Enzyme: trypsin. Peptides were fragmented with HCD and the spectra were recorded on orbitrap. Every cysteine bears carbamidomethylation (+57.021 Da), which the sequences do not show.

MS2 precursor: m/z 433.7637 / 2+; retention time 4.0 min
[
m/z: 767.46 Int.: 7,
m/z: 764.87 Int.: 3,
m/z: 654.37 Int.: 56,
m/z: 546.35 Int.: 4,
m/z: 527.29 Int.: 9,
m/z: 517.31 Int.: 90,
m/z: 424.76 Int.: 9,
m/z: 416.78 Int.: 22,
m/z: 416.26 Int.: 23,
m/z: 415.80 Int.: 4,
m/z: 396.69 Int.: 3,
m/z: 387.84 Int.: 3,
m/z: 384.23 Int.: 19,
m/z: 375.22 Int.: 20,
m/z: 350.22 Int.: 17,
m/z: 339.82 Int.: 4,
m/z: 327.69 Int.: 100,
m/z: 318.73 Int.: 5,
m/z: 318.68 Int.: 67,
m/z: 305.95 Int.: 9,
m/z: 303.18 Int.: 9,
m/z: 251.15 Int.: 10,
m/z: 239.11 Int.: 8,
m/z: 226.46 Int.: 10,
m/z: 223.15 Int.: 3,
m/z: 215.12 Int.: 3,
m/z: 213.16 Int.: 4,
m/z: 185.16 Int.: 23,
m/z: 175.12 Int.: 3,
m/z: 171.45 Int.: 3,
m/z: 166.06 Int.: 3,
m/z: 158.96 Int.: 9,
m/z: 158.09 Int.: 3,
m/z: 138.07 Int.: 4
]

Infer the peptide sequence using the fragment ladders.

The precursor at m/z 433.7637, charge 2+, has a neutral mass of 865.513 Da.

From the C-terminus, the y series, with water plus one proton (19.018) as its origin:
y1 175.12: +156.10 = R
y(n) 303.18: +128.06 = maybe Q, or A + G; order not shown
y(n) 416.26: +113.08 = L/I
y(n) 517.31: +101.05 = T
y(n) 654.37: +137.06 = H
y(n) 767.46: +113.09 = L/I
Gap from the last y ion to MH+: 99.06 = V

The b series is read from the N-terminus and starts from a proton (1.007):
b2 213.16: +212.15 = maybe L/I + V; order not shown
b3 350.22: +137.06 = H

These singly charged ions give only part of the sequence: VLHTL{128.06}R. L = Leu or Ile.

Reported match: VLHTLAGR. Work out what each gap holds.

128.06: AG, 128.059 by calculation
Total: 865.513 Da calculated, 865.513 Da from the precursor.

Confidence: 99%
Fragment assignments:
y1: 175.12
y3: 303.18
y4: 416.26
y5: 517.31
y6: 654.37
y6++: 327.69
y7: 767.46
y7++: 384.23
b2: 213.16
b3: 350.22
y1-NH3: 158.09
y2-NH3: 215.12
y6-H2O++: 318.68
y7-H2O++: 375.22
b5-H2O: 546.35
a2: 185.16
precursor-H2O++: 424.76
int. HT: 239.11
int. LH: 251.15